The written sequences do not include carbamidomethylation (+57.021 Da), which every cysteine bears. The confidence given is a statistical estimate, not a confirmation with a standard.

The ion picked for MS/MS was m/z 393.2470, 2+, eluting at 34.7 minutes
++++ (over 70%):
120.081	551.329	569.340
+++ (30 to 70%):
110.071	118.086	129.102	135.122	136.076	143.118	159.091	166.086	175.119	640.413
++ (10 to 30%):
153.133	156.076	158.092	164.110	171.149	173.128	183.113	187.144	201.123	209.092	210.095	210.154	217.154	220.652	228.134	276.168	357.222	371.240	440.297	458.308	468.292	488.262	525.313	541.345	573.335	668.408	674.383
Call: RTPITVV (90%)
Modifications: none
Calculated mass: 784.4807 Da
Matched intensity: 33%
Cleavage: one end was not made by the enzyme
Order not shown by the fragments: R1-I4
Marked peaks:
- b5-H2O, 551.329
- b5, 569.340
- y1, 118.086
- a6, 640.413
- b4, 468.292
- b6, 668.408
- y2, 217.154
- a5, 541.345
- b5-H2O++, 276.168
- a4, 440.297

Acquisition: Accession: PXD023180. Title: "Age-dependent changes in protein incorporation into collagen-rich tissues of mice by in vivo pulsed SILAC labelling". Organism of origin: Mus musculus. Conditions of this sample: treatment: pulsed SILAC heavy lysine diet. Digestion enzyme: trypsin. Peptides were fragmented with HCD.